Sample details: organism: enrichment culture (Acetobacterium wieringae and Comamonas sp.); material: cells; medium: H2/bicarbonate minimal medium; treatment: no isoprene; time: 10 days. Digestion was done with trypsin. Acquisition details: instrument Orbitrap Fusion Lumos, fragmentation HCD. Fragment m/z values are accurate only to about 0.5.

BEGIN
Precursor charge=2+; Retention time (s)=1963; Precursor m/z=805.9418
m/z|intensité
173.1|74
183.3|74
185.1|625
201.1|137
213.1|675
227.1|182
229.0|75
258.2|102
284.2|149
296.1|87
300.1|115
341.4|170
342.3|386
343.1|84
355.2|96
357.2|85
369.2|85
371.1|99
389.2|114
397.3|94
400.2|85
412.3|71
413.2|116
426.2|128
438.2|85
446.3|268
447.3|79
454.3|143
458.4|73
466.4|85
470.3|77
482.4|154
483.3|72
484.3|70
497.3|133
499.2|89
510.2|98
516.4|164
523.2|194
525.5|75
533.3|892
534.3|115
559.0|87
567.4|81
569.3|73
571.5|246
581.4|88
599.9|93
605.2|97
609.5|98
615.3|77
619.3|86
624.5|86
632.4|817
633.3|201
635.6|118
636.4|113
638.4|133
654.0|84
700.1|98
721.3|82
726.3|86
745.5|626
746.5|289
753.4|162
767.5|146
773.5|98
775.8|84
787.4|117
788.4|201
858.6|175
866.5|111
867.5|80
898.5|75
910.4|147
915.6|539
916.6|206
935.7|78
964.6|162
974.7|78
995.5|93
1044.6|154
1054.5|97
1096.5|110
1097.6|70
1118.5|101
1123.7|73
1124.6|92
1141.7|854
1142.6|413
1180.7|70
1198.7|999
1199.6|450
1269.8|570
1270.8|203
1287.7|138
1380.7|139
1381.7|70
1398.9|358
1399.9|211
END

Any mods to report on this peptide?
No.

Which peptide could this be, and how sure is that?
IVEAGPEGLIVSGNQK
Match confidence: almost certain, 99%

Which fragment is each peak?
ion	m/z
y12	1198.7
y5	533.3
y11	1141.7
y6	632.4
b2	213.1
y7	745.5
a2	185.1
y13	1269.8
y9	915.6
y12 13C	1199.6
y11 13C	1142.6
b3	342.3
y14	1398.9
y7 13C	746.5
y4	446.3
y11^2+	571.5
y14 13C	1399.9
y9 13C	916.6
y13 13C	1270.8
y6 13C	633.3
y8	858.6
b8	753.4
y10	1044.6
y13^2+	635.6
b4	413.2
y5 13C	534.3
y3	389.2
b9	866.5
y2-NH3	258.2
y14^2+	700.1
y12^2+	599.9
y11-NH3	1124.6
b6	567.4
y4 13C	447.3
y6-NH3	615.3
b5	470.3
y9-NH3	898.5
y11-H2O	1123.7
y9^2+	458.4
y12-H2O	1180.7